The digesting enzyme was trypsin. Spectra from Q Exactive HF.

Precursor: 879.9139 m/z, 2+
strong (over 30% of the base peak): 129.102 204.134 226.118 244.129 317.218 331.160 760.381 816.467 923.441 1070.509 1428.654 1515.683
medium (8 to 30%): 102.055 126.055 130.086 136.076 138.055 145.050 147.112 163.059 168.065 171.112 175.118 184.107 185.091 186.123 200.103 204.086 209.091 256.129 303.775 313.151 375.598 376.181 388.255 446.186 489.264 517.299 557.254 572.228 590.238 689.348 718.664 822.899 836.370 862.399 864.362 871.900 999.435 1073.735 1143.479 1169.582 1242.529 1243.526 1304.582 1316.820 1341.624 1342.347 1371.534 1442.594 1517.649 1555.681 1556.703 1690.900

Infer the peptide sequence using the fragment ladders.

The precursor sits at m/z 879.9139 with charge 2+, so the neutral mass is 1757.813 Da.

y series from the C-terminal end, starting value H2O + H+ (19.018):
y1 147.112: +128.094 = K
y2 204.134: +57.022 = G
y3 317.218: +113.084 = L/I
y4 388.255: +71.037 = A
y5 517.299: +129.044 = E
y7 689.348: +172.049 = a gap that could be D + G
y8 760.381: +71.033 = A
y9 923.441: +163.060 = Y
y10 1070.509: +147.068 = F
y11 1169.582: +99.073 = V
y13 1341.624: +172.042 = a gap that could be D + G
y14 1428.654: +87.030 = S
y15 1515.683: +87.029 = S
Interval from the last y ion to the full peptide (MH+): 243.14 = a gap that could be D + K, or R + S

b ladder (N-terminus first), start = proton (1.007):
b2 244.129: +243.122 = a gap that could be D + K, or R + S
b3 331.160: +87.031 = S
b 590.238: +259.078 = an unresolved gap
b 836.370: +246.132 = a gap that could be F + V
b 999.435: +163.065 = Y
b 1242.529: +243.094 = a gap that could be D + Q, or E + N, or G + W
b 1442.594: +200.065 = a gap that could be A + E
b 1555.681: +113.087 = L/I
From the final b ion to the whole peptide (MH+ minus water): 185.13 = a gap that could be G + K

So far the sequence reads [243.122]SS[172.042]VFYA[172.049]EALGK, with masses in place of the unread parts. Mass does not tell L from I, so L stands for either.

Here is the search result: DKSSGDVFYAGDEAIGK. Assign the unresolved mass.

243.122 = DK (calculated 243.122)
172.042 = GD (calculated 172.048)
172.049 = GD (calculated 172.048)
Peptide mass: 1757.811 Da (calculated).

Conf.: firm, 99%
What each peak is: Imm-E = 102.055, y1-H2O = 129.102, y1-NH3 = 130.086, Imm-Y = 136.076, y1 = 147.112, int(IG) = 171.112, y2-H2O = 186.123, y2 = 204.134, b2-H2O = 226.118, b2 = 244.129, b3-H2O = 313.151, y3 = 317.218, b3 = 331.160, y4 = 388.255, y5 = 517.299, b6-H2O = 572.228, b6 = 590.238, y7 = 689.348, y8 = 760.381, b8 = 836.370, y9 = 923.441, b9 = 999.435, y10 = 1070.509, y11 = 1169.582, b12 = 1242.529, b12 isotope = 1243.526, y13 = 1341.624, y14 = 1428.654, b14 = 1442.594, y15 = 1515.683, b15 = 1555.681